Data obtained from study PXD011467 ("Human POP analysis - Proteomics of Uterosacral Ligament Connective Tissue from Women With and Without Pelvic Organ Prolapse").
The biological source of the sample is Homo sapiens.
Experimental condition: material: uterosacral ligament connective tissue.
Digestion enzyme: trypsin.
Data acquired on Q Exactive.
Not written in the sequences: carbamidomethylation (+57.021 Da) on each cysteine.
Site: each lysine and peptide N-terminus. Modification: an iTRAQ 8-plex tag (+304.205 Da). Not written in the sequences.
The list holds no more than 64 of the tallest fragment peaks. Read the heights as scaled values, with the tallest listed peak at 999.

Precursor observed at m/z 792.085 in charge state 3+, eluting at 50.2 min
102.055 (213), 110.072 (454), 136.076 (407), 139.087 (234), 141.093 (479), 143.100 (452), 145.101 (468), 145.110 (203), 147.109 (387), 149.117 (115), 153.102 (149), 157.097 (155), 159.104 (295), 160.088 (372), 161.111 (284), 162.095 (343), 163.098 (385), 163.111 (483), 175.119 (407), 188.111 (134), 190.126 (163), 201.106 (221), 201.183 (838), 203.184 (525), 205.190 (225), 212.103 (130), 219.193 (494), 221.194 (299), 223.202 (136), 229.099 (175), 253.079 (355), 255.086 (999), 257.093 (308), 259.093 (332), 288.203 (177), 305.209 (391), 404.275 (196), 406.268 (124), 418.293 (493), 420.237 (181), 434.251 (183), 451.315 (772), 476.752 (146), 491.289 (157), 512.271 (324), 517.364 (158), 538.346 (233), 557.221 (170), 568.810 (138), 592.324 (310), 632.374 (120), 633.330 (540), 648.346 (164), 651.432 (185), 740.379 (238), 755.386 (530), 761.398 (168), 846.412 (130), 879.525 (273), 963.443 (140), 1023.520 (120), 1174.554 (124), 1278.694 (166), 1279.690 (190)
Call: DTAYPETNDAIPMISK, probable, 90%
Elemental formula: C90[13C]14H168N24[15N]2O34S; Monoisotopic mass: 2373.2347 Da; Backbone bonds with an ion: 7 of 15; Protein: Structural maintenance of chromosomes protein 3 (SMC3, Q9UQE7); Organism: Homo sapiens
Fragment ions: 451.315: y(1), 755.386: b(4), 136.076: Y immonium, 305.209: intact tag, 592.324: b(3), 879.525: y(5), 538.346: y(2), 102.055: E immonium, 651.432: y(3), 420.237: b(1)